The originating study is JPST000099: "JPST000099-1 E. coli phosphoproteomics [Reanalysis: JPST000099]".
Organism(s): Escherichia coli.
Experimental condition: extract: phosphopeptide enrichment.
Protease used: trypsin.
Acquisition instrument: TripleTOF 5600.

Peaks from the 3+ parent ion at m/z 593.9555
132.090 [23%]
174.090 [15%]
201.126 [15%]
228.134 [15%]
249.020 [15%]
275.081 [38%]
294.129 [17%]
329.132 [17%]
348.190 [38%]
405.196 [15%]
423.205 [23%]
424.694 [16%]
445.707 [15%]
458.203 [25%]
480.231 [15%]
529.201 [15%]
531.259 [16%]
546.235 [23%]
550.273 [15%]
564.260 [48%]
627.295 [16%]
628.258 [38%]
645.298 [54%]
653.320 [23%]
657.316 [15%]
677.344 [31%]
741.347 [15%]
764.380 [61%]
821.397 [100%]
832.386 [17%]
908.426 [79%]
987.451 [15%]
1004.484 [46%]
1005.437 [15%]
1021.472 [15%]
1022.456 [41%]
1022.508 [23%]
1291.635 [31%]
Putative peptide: NC(cam)SLAVLNSGSLTDNSK
Chance of being right: 99%
Elemental formula: C71H122N22O29S
Theoretical neutral mass: 1778.8469 Da
Explained intensity: 61%
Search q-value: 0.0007
Protein: Pyrimidine/purine nucleotide 5'-monophosphate nucleosidase (ppnN, P0ADS0)
Position in protein: 36-52
Protein's organism: Escherichia coli
Observed mass: 1778.845 Da
Residues whose order the peaks leave open: N1-C2, S3-A5, T13-D14, N15-K17
Assignments:
m/z 228.13: int(LN)
m/z 275.08: b2
m/z 348.19: y3
m/z 445.71: y9-H2O^2+
m/z 529.20: b5-NH3
m/z 546.24: b5
m/z 564.26: y5
m/z 627.30: b6-H2O
m/z 645.30: b6
m/z 677.34: y6
m/z 741.35: b7-NH3
m/z 764.38: y7
m/z 821.40: y8
m/z 908.43: y9
m/z 1004.48: y10-H2O
m/z 1005.44: y10-NH3
m/z 1022.46: y10